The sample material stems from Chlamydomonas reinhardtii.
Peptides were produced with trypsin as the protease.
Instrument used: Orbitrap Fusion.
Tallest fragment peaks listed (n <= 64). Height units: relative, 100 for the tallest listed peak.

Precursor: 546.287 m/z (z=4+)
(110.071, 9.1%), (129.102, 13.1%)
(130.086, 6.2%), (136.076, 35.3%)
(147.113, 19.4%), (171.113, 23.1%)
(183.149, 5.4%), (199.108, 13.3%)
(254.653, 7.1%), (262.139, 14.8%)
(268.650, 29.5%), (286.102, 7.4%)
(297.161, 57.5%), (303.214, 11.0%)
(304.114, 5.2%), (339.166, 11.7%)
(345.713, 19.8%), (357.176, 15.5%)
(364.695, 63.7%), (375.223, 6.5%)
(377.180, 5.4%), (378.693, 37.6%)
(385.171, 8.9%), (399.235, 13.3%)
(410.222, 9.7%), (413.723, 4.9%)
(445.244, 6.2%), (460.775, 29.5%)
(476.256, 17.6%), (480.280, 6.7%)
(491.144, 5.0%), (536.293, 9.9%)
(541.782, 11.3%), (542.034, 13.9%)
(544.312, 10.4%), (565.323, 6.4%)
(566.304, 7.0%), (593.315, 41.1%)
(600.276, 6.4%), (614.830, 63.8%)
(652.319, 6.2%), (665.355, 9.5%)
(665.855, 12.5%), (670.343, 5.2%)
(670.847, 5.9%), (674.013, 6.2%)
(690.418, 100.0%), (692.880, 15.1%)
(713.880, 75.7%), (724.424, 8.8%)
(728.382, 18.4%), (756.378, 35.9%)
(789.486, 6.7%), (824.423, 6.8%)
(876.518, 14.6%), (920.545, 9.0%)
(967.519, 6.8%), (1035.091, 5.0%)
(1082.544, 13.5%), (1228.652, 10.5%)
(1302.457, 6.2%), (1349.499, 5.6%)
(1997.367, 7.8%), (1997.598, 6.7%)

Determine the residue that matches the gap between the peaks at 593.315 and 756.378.
They sit 163.063 apart, and that matches tyrosine (Y) (residue mass 163.063).

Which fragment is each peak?
Imm-H at 110.071, y1-H2O at 129.102, y1-NH3 at 130.086, Imm-Y at 136.076, y1 at 147.113, int LG at 171.113, int PT at 199.108, y2 at 262.139, b4++ at 268.650, b5++ at 297.161, y3 at 375.223, b6++ at 378.693, b3 at 399.235, y11+++ at 410.222, y13+++ at 476.256, b4 at 536.293, parent-H2O++++ at 541.782, parent-NH3++++ at 542.034, a5 at 565.323, y10++ at 566.304, b5 at 593.315, y11++ at 614.830, y12++ at 665.355, y12++ isotope at 665.855, y13++ at 713.880, a6 at 728.382, b6 at 756.378, y11 at 1228.652

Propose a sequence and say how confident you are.
RIEHGYPTPSLGRDEVLDK
Certainty: near certain